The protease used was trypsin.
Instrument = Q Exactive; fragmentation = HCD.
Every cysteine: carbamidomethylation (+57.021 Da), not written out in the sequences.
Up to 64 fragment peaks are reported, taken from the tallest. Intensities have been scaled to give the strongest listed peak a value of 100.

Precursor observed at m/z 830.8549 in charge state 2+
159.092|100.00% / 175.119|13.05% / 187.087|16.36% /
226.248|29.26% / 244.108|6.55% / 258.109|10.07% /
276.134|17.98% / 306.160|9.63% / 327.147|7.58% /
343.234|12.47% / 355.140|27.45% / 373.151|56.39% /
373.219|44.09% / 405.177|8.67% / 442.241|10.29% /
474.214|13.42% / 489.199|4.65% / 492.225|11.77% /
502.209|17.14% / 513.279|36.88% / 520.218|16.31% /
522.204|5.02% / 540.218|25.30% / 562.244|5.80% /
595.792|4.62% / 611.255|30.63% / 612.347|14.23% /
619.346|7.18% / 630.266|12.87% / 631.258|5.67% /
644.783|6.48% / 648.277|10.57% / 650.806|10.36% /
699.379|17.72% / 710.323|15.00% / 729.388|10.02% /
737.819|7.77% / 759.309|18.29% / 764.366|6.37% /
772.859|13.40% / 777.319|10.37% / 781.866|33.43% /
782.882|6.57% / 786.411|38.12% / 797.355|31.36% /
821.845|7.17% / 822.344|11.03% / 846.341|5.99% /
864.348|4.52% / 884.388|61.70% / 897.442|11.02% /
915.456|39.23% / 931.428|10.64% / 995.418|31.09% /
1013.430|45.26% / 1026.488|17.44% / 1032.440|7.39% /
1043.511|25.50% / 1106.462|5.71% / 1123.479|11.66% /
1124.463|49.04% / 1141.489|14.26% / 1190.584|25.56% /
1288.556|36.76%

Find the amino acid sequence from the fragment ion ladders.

In neutral form, the 2+ precursor at m/z 830.8549 has a mass of 1659.695 Da.

Stepping through the y ions from the C-terminus, beginning from water plus a proton (19.018):
y1 175.119: +156.101 = R
y3 373.219: +198.100 = a gap that could be P + T
y4 540.218: +166.999 = S(+79.97)
y5 611.255: +71.037 = A
y6 710.323: +99.068 = V
y7 797.355: +87.032 = S
y8 884.388: +87.033 = S
y9 1013.430: +129.042 = E
y10 1141.489: +128.059 = Q
y11 1288.556: +147.067 = F
Gap from the last y ion to MH+: 372.15 = possibly W + W

b-ion ladder, read starting at the N-terminus, from a single proton (1.007):
b ion 373.151: +372.144 = possibly W + W
b ion 520.218: +147.067 = F
b ion 648.277: +128.059 = Q
b ion 777.319: +129.042 = E
b ion 864.348: +87.029 = S

So far the sequence reads <372.144>FQESSVAS(+79.97)<198.100>R, with masses in place of the unread parts.

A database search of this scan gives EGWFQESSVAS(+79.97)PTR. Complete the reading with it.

Gap 372.144 -> EGW (372.143)
Gap 198.100 -> PT (198.100)
Whole peptide: calculated 1659.693 Da, measured 1659.695.

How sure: confident
Assigned peaks: 175.119 is y1, 373.219 is y3, 540.218 is y4, 611.255 is y5, 710.323 is y6, 797.355 is y7, 884.388 is y8, 1013.430 is y9, 1141.489 is y10, 1288.556 is y11, 644.783 is y11 2+, 737.819 is y12 2+, 373.151 is b3, 520.218 is b4, 648.277 is b5, 777.319 is b6, 864.348 is b7, 442.241 is y4-H3PO4, 522.204 is y4-H2O, 513.279 is y5-H3PO4, 612.347 is y6-H3PO4, 699.379 is y7-H3PO4, 786.411 is y8-H3PO4, 915.456 is y9-H3PO4, 995.418 is y9-H2O, 1043.511 is y10-H3PO4, 1123.479 is y10-H2O, 1124.463 is y10-NH3, 562.244 is y10-H2O 2+, 1190.584 is y11-H3PO4, 595.792 is y11-H3PO4 2+, 355.140 is b3-H2O, 502.209 is b4-H2O, 630.266 is b5-H2O, 759.309 is b6-H2O, 846.341 is b7-H2O, 1032.440 is b9-H2O, 492.225 is a4, 781.866 is precursor-H3PO4 2+, 821.845 is precursor-H2O 2+, 822.344 is precursor-NH3 2+, 244.108 is internal-GW, 258.109 is internal-QE, 276.134 is internal-FQ, 405.177 is internal-FQE, 159.092 is W immonium